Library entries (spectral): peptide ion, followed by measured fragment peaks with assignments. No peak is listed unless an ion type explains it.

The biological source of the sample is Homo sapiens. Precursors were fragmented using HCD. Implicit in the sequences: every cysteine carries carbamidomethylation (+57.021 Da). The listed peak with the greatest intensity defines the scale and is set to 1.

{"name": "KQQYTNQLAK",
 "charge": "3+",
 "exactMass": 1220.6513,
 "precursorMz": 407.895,
 "mzs": [129.104,130.088,136.077,147.114,216.102,218.152,239.153,240.137,243.111,257.163,325.174,331.238,356.197,367.212,368.196,385.225,441.287,442.270,459.297,531.262,548.289,556.315,573.342,631.325,649.343,657.361,674.393],
 "intensities": [0.64,0.19,1.00,0.50,0.06,0.62,0.09,0.13,0.27,0.10,0.12,0.43,0.14,0.10,0.30,0.71,0.13,0.34,0.33,0.11,0.42,0.47,0.74,0.16,0.11,0.15,0.18],
 "ann": ["y_1-H2O","y_1-NH3","Y immonium","y_1","internal-TN","y_2","b_2-H2O","b_2-NH3","internal-NQ","b_2","b_5++","y_3","internal-NQL","b_3-H2O","b_3-NH3","b_3","y_4-H2O","y_4-NH3","y_4","b_4-NH3","b_4","y_5-NH3","y_5","b_5-H2O","b_5","y_6-NH3","y_6"]}
Est. probability: 99%

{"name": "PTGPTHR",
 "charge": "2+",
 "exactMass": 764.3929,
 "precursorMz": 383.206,
 "mzs": [110.072,131.082,155.082,159.077,171.113,175.119,181.097,199.108,238.119,255.643,284.153,312.178,413.225,510.280,549.293,567.302,651.320,668.350],
 "intensities": [0.04,0.04,0.02,0.03,0.35,0.23,0.03,0.18,0.03,0.05,0.02,0.05,0.05,0.15,0.03,1.00,0.04,0.90],
 "ann": ["H immonium","internal-TG-CO","internal-GP","internal-TG","a_2","y_1","b_2-H2O","b_2","b_3-H2O","y_4++","y_5++","y_2","y_3","y_4","y_5-H2O","y_5","y_6-NH3","y_6"]}
Est. probability: 99%

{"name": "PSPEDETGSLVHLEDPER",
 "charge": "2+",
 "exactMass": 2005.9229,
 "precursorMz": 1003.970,
 "mzs": [110.071,175.119,342.130,401.215,516.238,645.280,758.365,895.442,911.922,994.496,995.471,1251.625,1606.737],
 "intensities": [0.05,0.15,0.08,1.00,0.09,0.15,0.12,0.50,0.70,0.14,0.17,0.11,0.33],
 "ann": ["H immonium","y_1","internal-PED","y_3","y_4","y_5","y_6","y_7","y_16++","y_8","precursor-NH3++","y_11","b_15"]}
Est. probability: 99%

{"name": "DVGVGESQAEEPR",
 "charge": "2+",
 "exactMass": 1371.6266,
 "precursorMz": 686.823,
 "mzs": [175.120,187.072,187.109,215.104,254.161,272.126,272.173,401.216,530.259,601.296,729.352,816.388,1002.452],
 "intensities": [0.11,0.06,0.64,0.52,0.06,0.64,1.00,0.09,0.08,0.29,0.09,0.33,0.64],
 "ann": ["y_1","internal-GE","a_2","b_2","y_2-H2O","b_3","y_2","y_3","y_4","y_5","y_6","y_7","y_9"]}
Est. probability: 99%

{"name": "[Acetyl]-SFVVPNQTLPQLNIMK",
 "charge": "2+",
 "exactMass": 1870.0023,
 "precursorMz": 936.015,
 "mzs": [120.082,129.103,130.087,147.113,212.104,226.119,249.125,259.109,277.119,278.155,339.206,340.163,358.178,376.188,391.238,441.209,453.248,457.248,475.257,505.281,554.296,566.333,618.367,689.887,690.377,698.888,748.424,826.458,843.480,956.568,1057.618,1168.656,1185.668,1299.718,1379.744,1396.770],
 "intensities": [0.40,0.11,0.05,0.09,0.16,0.07,0.29,0.59,0.94,0.08,0.04,0.22,0.58,0.65,0.05,0.11,0.08,0.05,0.04,0.08,0.13,0.12,0.05,0.04,0.09,0.23,0.08,0.06,1.00,0.15,0.17,0.05,0.06,0.06,0.07,0.75],
 "ann": ["F immonium","y_1-H2O","y_1-NH3","y_1","internal-PN","internal-PQ","a_2","b_2-H2O","b_2","y_2","internal-LPQ","internal-PNQ","b_3-H2O","b_3","y_3","internal-PNQT","internal-PQLN","b_4-H2O","b_4","y_4","b_5-H2O","internal-PQLNI","y_5","y_12-H2O++","y_12-NH3++","y_12++","y_13++","y_7-NH3","y_7","y_8","y_9","y_10-NH3","y_10","y_11","y_12-NH3","y_12"]}
Est. probability: 99%

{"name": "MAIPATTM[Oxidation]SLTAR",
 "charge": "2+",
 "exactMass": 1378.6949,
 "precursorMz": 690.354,
 "mzs": [141.102,169.097,175.090,175.119,203.085,246.156,270.144,316.168,347.201,439.724,448.726,500.775,523.768,532.773,547.319,589.316,630.352,694.354,731.402,795.401,832.452,896.449,903.490,967.487,1000.541,1064.538],
 "intensities": [0.07,0.10,0.14,0.02,0.42,0.02,0.05,0.09,0.03,0.02,0.02,0.09,0.24,1.00,0.06,0.09,0.04,0.05,0.04,0.09,0.09,0.20,0.05,0.13,0.44,0.67],
 "ann": ["internal-PA-CO","internal-PA","a_2","y_1","b_2","y_2","internal-PAT","b_3","y_3","y_8-H2O++","y_8++","y_10-CH4SO++","y_10-H2O++","y_10++","y_5","y_11++","y_6-CH4SO","y_6","y_7-CH4SO","y_7","y_8-CH4SO","y_8","y_9-CH4SO","y_9","y_10-CH4SO","y_10"]}
Est. probability: 99%